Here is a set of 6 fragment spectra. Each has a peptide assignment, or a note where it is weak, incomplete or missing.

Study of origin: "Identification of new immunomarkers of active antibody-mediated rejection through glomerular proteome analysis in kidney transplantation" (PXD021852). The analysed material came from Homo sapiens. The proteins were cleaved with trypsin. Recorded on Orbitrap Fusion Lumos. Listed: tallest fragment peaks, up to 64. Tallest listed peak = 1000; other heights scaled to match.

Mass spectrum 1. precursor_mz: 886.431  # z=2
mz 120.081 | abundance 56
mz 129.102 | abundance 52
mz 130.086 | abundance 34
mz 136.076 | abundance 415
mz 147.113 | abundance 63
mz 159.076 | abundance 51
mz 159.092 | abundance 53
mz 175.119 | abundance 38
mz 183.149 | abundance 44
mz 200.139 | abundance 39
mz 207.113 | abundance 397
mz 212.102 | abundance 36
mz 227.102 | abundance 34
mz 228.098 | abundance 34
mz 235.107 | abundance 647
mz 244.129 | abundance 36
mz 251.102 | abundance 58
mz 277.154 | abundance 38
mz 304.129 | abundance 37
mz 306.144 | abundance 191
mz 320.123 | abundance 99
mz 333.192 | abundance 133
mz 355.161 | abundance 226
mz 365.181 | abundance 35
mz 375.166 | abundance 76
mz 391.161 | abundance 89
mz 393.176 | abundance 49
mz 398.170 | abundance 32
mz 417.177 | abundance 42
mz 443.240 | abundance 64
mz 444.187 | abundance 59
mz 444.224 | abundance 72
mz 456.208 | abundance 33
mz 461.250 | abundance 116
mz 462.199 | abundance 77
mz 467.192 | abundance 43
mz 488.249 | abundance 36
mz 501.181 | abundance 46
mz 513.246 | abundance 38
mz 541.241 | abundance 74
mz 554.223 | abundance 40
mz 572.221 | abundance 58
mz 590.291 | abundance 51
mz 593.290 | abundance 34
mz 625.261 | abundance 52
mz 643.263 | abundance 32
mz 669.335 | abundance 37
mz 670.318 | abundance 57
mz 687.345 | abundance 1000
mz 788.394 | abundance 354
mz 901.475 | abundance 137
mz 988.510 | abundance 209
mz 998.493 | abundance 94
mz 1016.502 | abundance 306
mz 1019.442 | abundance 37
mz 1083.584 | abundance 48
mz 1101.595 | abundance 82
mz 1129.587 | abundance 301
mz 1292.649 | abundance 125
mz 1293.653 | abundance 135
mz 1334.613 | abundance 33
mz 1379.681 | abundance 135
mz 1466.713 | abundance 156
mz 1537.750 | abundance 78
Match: YAASSYLS(fo)LTPEQWK
Confidence: 90%
Modified residues: formylation on S8
Bond coverage: 13 of 14
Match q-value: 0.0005
Observed mass: 1770.847 Da
Fragment ions: 129.102 -> y1-H2O; 130.086 -> y1-NH3; 136.076 -> immonium Y; 147.113 -> y1; 159.076 -> int AS; 159.092 -> immonium W; 207.113 -> a2; 227.102 -> int PE; 235.107 -> b2; 251.102 -> int SY; 277.154 -> int YL; 306.144 -> b3; 333.192 -> y2; 355.161 -> int PEQ; 365.181 -> a4; 375.166 -> b4-H2O; 393.176 -> b4; 443.240 -> y3-H2O; 444.187 -> int EQW; 444.224 -> y3-NH3; 456.208 -> int TPEQ; 461.250 -> y3; 462.199 -> b5-H2O; 541.241 -> int PEQW; 590.291 -> y4; 625.261 -> b6-H2O; 669.335 -> y5-H2O; 670.318 -> y5-NH3; 687.345 -> y5; 788.394 -> y6; 901.475 -> y7; 998.493 -> y8-H2O; 1016.502 -> y8; 1129.587 -> y9; 1292.649 -> y10; 1293.653 -> y10 isotope; 1379.681 -> y11; 1466.713 -> y12; 1537.750 -> y13

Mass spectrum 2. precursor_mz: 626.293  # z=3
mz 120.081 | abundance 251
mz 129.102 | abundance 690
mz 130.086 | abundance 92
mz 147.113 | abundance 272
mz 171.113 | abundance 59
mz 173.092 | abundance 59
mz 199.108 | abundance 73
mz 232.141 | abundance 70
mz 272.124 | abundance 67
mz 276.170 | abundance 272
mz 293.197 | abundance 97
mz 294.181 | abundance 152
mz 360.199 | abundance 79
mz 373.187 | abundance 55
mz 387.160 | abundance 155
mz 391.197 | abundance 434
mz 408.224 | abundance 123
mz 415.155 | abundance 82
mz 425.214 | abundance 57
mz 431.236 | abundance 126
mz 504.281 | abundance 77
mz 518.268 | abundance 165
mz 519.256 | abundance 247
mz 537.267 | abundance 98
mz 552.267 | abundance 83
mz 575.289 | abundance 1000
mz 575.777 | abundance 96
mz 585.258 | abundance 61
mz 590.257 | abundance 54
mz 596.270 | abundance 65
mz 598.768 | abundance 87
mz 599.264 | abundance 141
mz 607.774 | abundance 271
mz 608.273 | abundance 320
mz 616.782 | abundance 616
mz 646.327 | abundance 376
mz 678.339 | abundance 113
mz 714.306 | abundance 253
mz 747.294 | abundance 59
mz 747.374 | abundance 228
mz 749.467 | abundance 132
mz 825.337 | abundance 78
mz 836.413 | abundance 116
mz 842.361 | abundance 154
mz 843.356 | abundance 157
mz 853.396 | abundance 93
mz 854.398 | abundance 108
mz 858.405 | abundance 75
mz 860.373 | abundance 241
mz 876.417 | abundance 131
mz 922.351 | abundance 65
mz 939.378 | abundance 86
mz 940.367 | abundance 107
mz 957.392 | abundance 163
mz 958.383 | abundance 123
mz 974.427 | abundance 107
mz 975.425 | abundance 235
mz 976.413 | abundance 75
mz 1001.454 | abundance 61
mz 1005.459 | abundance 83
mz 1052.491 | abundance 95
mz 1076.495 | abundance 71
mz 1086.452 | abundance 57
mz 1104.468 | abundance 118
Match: AGNSLAAS(fo)TAEETAGSAQGR
Confidence: 50%
Alternatives: AGNSLAAST(fo)AEETAGSAQGR 25%; AGNS(fo)LAASTAEETAGSAQGR 10%
Same sequence; the site is what is uncertain.
Observed mass: 1875.857 Da
Fragment ions, assuming the first: 232.141 -> y2; 360.199 -> y3; 425.214 -> b5-H2O; 431.236 -> y4; 518.268 -> y5; 575.289 -> y6; 646.327 -> y7; 747.374 -> y8; 854.398 -> b10-H2O; 858.405 -> y9-H2O; 876.417 -> y9; 1001.454 -> b11; 1005.459 -> y10; 1076.495 -> y11

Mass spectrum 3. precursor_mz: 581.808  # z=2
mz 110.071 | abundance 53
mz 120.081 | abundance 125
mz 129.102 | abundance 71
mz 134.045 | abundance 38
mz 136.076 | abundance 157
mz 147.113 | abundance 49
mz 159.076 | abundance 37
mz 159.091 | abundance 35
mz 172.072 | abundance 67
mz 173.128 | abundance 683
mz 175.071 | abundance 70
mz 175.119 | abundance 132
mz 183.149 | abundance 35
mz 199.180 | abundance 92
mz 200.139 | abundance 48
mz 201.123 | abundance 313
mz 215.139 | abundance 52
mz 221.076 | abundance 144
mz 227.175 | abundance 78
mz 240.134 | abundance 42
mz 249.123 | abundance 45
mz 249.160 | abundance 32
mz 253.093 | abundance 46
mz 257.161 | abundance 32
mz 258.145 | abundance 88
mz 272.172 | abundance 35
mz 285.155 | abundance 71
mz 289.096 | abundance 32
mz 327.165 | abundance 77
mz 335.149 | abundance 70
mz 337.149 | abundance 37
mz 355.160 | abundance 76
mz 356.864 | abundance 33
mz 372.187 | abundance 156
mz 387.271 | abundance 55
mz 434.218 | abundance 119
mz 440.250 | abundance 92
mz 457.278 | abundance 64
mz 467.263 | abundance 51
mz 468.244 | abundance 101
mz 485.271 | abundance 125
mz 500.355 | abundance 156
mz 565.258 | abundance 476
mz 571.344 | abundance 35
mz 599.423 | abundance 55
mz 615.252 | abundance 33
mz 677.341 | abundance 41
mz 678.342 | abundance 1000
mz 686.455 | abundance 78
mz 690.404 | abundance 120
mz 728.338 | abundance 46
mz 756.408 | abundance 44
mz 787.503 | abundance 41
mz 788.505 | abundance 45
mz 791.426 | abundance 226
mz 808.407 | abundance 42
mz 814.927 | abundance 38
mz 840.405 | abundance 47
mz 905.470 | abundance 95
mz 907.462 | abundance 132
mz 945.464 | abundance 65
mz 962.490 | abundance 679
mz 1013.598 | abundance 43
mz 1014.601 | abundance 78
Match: SLGNIVMVC(pam)R
Confidence: 40%
Observed mass: 1161.601 Da
Fragment ions: 172.072 -> int GN; 173.128 -> a2; 175.119 -> y1; 201.123 -> b2; 240.134 -> b3-H2O; 258.145 -> b3; 285.155 -> int LGN; 355.160 -> b4-NH3; 372.187 -> b4; 457.278 -> a5; 467.263 -> b5-H2O; 468.244 -> b5-NH3; 485.271 -> b5; 678.342 -> y5; 791.426 -> y6; 905.470 -> y7; 945.464 -> y8-NH3; 962.490 -> y8

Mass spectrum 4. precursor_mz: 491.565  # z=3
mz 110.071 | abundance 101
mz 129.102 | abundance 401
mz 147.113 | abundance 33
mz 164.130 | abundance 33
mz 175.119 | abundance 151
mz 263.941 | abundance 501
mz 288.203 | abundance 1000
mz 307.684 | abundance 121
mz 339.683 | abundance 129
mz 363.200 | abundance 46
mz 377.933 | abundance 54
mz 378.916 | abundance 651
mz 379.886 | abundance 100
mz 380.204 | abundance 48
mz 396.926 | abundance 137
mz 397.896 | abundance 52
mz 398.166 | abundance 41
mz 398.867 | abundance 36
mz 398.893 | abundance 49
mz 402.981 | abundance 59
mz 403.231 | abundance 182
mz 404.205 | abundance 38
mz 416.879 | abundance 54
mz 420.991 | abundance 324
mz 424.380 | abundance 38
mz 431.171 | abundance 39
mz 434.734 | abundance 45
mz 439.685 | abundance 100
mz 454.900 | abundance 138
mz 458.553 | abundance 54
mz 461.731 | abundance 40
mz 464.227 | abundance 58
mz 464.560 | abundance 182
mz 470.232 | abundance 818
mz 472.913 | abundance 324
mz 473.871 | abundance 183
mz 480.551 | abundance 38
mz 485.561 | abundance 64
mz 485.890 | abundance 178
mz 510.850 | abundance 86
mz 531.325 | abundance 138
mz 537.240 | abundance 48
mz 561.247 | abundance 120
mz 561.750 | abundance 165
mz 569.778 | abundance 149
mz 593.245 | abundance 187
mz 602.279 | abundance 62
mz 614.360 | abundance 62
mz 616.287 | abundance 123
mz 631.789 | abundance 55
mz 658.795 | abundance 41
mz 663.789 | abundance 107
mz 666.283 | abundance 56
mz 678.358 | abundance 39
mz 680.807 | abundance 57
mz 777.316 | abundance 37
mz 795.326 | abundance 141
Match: K(fo)NHEEEM(ox)KDLR
Confidence: 20%
Alternatives: (fo)-KNHEEEM(ox)KDLR 10%
Same sequence; the site is what is uncertain.
Observed mass: 1471.673 Da
Fragment ions, assuming the first: 110.071 -> immonium H; 129.102 -> a1; 175.119 -> y1; 288.203 -> y2; 307.684 -> y5-CH4SO++; 339.683 -> y5++; 380.204 -> a3; 398.166 -> b6++; 403.231 -> y3; 404.205 -> y6++; 470.232 -> parent-CH4SO+++; 485.561 -> parent-H2O+++; 485.890 -> parent-NH3+++; 531.325 -> y4; 537.240 -> b4; 593.245 -> b9++; 614.360 -> y5-CH4SO; 658.795 -> y10++; 666.283 -> b5; 678.358 -> y5; 777.316 -> b6-H2O; 795.326 -> b6

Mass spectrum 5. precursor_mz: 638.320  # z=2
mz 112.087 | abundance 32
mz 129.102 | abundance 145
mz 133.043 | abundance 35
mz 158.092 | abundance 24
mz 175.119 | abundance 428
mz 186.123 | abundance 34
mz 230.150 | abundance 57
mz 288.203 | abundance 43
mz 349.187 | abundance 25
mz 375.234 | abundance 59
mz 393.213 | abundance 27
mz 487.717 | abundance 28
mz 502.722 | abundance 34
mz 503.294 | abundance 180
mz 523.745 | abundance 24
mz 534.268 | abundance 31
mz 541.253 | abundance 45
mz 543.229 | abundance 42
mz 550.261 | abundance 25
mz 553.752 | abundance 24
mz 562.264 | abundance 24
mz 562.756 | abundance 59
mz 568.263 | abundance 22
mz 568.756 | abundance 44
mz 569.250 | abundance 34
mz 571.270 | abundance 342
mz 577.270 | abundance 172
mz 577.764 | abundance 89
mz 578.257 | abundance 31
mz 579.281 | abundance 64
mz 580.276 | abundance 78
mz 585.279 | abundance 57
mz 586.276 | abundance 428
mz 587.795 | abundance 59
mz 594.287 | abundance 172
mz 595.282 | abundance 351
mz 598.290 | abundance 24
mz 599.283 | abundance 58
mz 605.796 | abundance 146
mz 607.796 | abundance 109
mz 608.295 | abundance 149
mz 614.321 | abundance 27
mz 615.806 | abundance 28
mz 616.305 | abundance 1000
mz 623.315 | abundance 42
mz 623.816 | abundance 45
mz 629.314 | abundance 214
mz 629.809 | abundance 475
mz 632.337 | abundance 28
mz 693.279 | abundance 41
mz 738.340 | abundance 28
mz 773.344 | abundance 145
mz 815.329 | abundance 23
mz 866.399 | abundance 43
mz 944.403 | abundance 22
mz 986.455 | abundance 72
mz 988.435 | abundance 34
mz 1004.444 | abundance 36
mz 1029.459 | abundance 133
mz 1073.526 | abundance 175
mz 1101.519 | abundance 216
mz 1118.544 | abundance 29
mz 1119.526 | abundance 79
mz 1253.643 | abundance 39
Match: TKYQTEQSLR and a sodium ion in place of a proton (+21.982 Da), position not fixed by the fragments
Confidence: 90%
Observed mass: 1274.625 Da
Fragment ions: 112.087 -> immonium R-NH3; 158.092 -> y1-NH3; 175.119 -> y1; 230.150 -> b2; 288.203 -> y2; 375.234 -> y3; 393.213 -> b3; 503.294 -> y4; 523.745 -> y8++; 579.281 -> y9-NH3++; 587.795 -> y9++; 629.314 -> parent-H2O++; 629.809 -> parent-NH3++; 738.340 -> y6-NH3; 773.344 -> b6; 866.399 -> y7-NH3; 988.435 -> b8; 1029.459 -> y8-NH3; 1073.526 -> a9; 1101.519 -> b9

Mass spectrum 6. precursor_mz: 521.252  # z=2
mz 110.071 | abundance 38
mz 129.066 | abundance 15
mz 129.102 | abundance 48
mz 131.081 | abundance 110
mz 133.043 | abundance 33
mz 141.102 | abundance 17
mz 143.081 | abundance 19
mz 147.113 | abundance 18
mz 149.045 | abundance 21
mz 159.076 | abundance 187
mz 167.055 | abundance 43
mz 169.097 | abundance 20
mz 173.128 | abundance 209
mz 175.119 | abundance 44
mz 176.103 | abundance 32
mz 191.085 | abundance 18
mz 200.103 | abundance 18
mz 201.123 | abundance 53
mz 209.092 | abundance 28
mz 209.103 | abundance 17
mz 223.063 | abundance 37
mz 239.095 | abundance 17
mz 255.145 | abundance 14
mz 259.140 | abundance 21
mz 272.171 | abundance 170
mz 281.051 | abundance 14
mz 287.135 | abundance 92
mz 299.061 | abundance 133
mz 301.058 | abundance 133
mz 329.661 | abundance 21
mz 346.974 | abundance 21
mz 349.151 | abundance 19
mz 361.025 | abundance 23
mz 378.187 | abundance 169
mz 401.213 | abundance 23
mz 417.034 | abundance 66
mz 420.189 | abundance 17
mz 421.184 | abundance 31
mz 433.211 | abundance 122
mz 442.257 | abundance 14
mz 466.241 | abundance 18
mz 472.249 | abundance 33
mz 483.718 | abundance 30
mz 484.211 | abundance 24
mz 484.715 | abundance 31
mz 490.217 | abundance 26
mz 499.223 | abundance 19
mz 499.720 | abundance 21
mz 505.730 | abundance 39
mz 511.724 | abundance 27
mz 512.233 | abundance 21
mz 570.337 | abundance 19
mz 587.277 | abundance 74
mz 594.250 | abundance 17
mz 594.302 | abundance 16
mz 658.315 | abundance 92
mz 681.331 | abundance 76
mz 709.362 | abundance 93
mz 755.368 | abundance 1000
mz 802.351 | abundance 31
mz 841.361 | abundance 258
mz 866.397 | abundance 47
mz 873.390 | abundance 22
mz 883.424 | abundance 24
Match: SAQPAS(fo)AEPR
Confidence: 90%
Modified residues: formylation on S6
Bond coverage: 8 of 9
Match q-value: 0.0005
Observed mass: 1040.489 Da
Fragment ions: 131.081 -> a2; 141.102 -> int PA-CO; 159.076 -> b2; 169.097 -> int PA; 175.119 -> y1; 200.103 -> int AQ; 255.145 -> y2-NH3; 259.140 -> a3; 272.171 -> y2; 287.135 -> b3; 329.661 -> y6++; 378.187 -> y7++; 401.213 -> y3; 433.211 -> y8-H2O++; 472.249 -> y4; 587.277 -> y5; 658.315 -> y6; 755.368 -> y7; 866.397 -> y8-NH3; 883.424 -> y8